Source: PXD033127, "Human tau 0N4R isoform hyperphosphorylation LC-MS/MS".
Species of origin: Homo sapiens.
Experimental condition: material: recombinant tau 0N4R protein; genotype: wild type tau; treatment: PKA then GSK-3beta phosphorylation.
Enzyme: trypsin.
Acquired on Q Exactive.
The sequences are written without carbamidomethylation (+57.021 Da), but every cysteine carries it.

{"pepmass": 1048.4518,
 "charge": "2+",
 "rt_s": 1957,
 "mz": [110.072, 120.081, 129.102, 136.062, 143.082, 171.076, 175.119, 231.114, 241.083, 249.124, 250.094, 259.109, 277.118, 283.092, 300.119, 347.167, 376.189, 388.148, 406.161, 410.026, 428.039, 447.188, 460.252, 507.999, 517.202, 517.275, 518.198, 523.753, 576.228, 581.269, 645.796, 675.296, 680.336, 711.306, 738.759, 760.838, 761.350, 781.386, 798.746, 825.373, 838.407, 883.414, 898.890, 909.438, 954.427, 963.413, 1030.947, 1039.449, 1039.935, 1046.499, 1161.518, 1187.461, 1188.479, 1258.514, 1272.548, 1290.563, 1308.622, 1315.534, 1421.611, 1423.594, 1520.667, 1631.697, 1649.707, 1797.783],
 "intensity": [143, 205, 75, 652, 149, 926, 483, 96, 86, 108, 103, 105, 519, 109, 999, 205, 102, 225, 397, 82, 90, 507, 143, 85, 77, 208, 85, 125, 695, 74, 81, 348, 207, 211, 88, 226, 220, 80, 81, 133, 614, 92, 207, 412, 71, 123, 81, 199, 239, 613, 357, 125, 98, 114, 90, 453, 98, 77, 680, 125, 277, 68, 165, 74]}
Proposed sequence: [Acetyl]-QEFEVMEDHAGTYGLGDR
Estimated probability: 90%
Formula: C89H130N24O33S
Explained intensity: 85%
Backbone bonds with an ion: 16 of 17
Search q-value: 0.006
Species: Homo sapiens
Observed mass: 2094.889 Da
Stretches of unproven order: G16-D17
Annotated peaks: 110.072: imm H, 120.081: imm F, 143.082: a1, 171.076: b1, 175.119: y1, 231.114: internal VM, 249.124: internal EF-CO, 259.109: internal EF-H2O, 277.118: internal EF, 283.092: b2-NH3, 300.119: b2, 347.167: y3, 376.189: internal FEV, 388.148: internal EFE-H2O, 406.161: internal EFE, 447.188: b3, 460.252: y4, 517.275: y5, 523.753: y10^2, 576.228: b4, 581.269: y11^2, 645.796: y12^2, 675.296: b5, 680.336: y6, 711.306: y13^2, 760.838: y14^2, 781.386: y7, 825.373: y15^2, 838.407: y8, 898.890: y16^2, 909.438: y9, 954.427: y17-H2O^2, 963.413: y17^2, 1039.449: precursor-H2O^2, 1039.935: precursor-NH3^2, 1046.499: y10, 1161.518: y11, 1187.461: b9, 1258.514: b10, 1272.548: y12-H2O, 1290.563: y12, 1315.534: b11, 1421.611: y13, 1520.667: y14, 1631.697: y15-H2O, 1649.707: y15